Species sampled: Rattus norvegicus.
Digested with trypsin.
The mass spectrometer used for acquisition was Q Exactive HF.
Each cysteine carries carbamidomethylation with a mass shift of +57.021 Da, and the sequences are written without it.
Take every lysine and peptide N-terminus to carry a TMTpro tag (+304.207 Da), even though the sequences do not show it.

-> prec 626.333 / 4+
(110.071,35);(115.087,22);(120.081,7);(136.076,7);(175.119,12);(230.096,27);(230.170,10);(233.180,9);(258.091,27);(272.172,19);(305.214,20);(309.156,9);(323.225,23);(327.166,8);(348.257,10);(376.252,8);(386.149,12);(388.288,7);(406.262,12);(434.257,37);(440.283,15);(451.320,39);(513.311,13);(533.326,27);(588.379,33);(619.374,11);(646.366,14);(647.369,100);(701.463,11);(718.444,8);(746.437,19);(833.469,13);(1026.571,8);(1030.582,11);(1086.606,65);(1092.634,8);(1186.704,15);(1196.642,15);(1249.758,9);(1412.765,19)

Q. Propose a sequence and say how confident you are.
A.
#1 EVNVSPCPTQPCQLHK (almost certain)

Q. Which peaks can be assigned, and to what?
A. 451.320: y1 | 588.379: y2 | 701.463: y3 | 1086.606: y6 | 1412.765: y9 | 434.257: b1 | 533.326: b2 | 647.369: b3 | 746.437: b4 | 833.469: b5 | 406.262: a1 | 619.374: a3 | 718.444: a4 | 230.096: PC-CO internal | 258.091: PC internal | 309.156: PTQ-H2O internal | 327.166: PTQ internal | 386.149: QPC internal | 110.071: Imm-H | 305.214: cleaved tag

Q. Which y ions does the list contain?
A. y1, y2, y3, y6 and y9.